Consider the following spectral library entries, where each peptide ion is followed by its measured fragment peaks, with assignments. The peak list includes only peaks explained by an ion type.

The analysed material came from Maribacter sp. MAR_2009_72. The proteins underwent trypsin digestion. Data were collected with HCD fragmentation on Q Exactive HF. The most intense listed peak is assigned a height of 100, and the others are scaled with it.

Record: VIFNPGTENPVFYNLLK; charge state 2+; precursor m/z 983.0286
136.076 26 imm(Y)
147.113 16 y1
185.165 63 a2
213.160 63 b2
234.122 18 internal FN-28
260.197 13 y2
262.119 39 internal FN
360.230 18 b3
385.175 13 internal PGTE
474.270 14 b4
487.324 15 y4
499.214 19 internal PGTEN
650.391 21 y5
737.393 13 y13-18(2+)
746.396 72 y13(2+)
797.460 26 y6
993.578 73 y8
1107.616 37 y9
1236.657 21 y10
1337.705 19 y11
1394.742 22 y12
1474.763 14 y13-17
1491.786 100 y13
Confidence: confident